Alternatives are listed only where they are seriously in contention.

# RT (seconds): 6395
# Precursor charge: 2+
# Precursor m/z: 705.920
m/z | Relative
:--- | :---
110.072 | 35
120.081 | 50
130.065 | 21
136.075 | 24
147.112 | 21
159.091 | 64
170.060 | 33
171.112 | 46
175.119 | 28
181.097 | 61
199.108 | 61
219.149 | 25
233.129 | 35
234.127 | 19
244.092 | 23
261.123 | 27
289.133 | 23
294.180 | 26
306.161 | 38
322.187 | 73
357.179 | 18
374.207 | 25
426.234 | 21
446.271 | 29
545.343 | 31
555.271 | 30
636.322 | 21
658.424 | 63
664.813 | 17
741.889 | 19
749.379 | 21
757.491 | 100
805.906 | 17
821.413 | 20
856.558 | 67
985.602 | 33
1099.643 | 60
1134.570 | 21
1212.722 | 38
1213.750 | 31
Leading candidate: PTLNEVVIVSAIR
How sure: very strong
Modified residues: none
Elemental formula: C63H111N17O19
Theoretical neutral mass: 1409.8242 Da
Intensity explained: 52%
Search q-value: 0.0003
Taxon: Mus musculus
Observed mass: 1409.825 Da
Residues the ladder does not order: P1-T2, S10-I12
Annotation:
171.112  a2
175.119  y1
181.097  b2-H2O
199.108  b2
244.092  int NE
294.180  b3-H2O
357.179  int LNE
426.234  b4
446.271  y4
545.343  y5
555.271  b5
658.424  y6
757.491  y7
856.558  y8
985.602  y9
1099.643  y10
1212.722  y11

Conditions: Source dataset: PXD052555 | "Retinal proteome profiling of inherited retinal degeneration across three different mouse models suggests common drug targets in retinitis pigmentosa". The sample derives from Mus musculus. Sample details: material: retina; genotype: wild type; health: healthy; time: postnatal day 38; setting: dark rearing to postnatal day 28, then cyclic light rearing for 9 days; sex: male. Proteolytic enzyme: trypsin. These are HCD spectra acquired on Q Exactive.